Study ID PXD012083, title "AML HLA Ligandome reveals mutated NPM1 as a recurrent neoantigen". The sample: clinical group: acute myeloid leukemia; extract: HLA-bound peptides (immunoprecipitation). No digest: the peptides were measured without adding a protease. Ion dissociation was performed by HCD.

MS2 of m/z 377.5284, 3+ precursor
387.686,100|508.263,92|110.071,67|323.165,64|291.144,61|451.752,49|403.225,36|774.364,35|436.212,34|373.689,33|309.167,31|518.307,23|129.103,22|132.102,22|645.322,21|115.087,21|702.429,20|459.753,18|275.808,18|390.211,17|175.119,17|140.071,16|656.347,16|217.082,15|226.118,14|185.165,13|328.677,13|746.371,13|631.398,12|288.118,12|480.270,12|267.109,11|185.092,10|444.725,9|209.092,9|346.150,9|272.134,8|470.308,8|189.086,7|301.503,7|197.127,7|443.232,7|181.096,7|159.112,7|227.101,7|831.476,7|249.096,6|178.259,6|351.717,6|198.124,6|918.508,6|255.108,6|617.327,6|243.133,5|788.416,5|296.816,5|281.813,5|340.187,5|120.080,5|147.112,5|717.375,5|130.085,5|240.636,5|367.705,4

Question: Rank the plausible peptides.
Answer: DRVHHEPQL
Estimated confidence: secure

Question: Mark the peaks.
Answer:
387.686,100 b6^2|508.263,92 b4|110.071,67 H immonium|323.165,64 b5^2|291.144,61 ?|451.752,49 ?|403.225,36 ?|774.364,35 b6|436.212,34 b7^2|373.689,33 ?|309.167,31 ?|518.307,23 ?|129.103,22 ?|132.102,22 y1|645.322,21 b5|115.087,21 ?|702.429,20 ?|459.753,18 ?|275.808,18 ?|390.211,17 ?|175.119,17 ?|140.071,16 ?|656.347,16 ?|217.082,15 ?|226.118,14 ?|185.165,13 ?|328.677,13 ?|746.371,13 a6|631.398,12 ?|288.118,12 ?|480.270,12 a4|267.109,11 ?|185.092,10 ?|444.725,9 ?|209.092,9 ?|346.150,9 ?|272.134,8 b2|470.308,8 ?|189.086,7 ?|301.503,7 ?|197.127,7 ?|443.232,7 ?|181.096,7 ?|159.112,7 ?|227.101,7 ?|831.476,7 ?|249.096,6 ?|178.259,6 ?|351.717,6 ?|198.124,6 ?|918.508,6 ?|255.108,6 b2-NH3|617.327,6 a5|243.133,5 y2-NH3|788.416,5 ?|296.816,5 ?|281.813,5 ?|340.187,5 y3-NH3|120.080,5 ?|147.112,5 ?|717.375,5 ?|130.085,5 ?|240.636,5 ?|367.705,4 ?

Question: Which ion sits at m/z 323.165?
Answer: At m/z 323.165: b5^2, corresponding to the first 5 residues (DRVHH), charge 2+.

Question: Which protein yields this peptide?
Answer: Calumenin (CALU, O43852), residues 26 to 34.